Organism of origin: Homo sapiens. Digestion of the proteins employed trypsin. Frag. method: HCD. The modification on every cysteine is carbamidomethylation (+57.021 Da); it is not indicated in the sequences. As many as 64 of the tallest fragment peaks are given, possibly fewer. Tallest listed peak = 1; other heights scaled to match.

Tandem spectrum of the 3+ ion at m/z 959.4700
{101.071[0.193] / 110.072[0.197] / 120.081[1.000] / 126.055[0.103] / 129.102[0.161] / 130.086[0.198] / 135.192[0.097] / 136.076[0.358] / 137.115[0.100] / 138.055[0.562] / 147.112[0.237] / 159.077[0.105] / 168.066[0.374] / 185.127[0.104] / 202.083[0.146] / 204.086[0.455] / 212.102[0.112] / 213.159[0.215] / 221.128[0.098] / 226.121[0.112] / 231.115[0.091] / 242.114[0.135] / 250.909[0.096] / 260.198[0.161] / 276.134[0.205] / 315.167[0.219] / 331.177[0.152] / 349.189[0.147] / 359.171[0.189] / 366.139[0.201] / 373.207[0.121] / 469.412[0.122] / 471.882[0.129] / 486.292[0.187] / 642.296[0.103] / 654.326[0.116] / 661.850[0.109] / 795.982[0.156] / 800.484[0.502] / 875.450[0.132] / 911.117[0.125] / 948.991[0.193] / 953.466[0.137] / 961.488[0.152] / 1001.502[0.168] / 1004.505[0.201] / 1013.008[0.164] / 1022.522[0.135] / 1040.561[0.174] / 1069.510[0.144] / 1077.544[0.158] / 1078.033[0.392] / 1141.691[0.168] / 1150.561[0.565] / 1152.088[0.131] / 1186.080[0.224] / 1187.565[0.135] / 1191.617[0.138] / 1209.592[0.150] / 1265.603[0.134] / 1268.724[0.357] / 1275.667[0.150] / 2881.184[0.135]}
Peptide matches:
- AGTFQAFEQFGQQ[+0.9840]LLAHGHYASPEIK 45%
- AGTFQAFEQFGQ[+0.9840]QLLAHGHYASPEIK 40%
From protein: Spectrin alpha chain, non-erythrocytic 1 (SPTAN1, Q13813)
Taxon: Homo sapiens
Measured neutral mass: 2875.388 Da
Fragment assignments, taking the likeliest candidate:
immonium F	120.081
immonium Y	136.076
y1	147.112
y18-NH3++	1004.505
y1-NH3	130.086
immonium H	110.072
y17++	948.991
a2	101.071
b4-H2O	359.171
y4	486.292
y9	1001.502
y18++	1013.008
y1-H2O	129.102
y2	260.198
y19++	1077.544
y11	1209.592
prec-H2O+++	953.466
b22-NH3++	1187.565
y16++	875.450
b3-H2O	212.102
y12++	661.850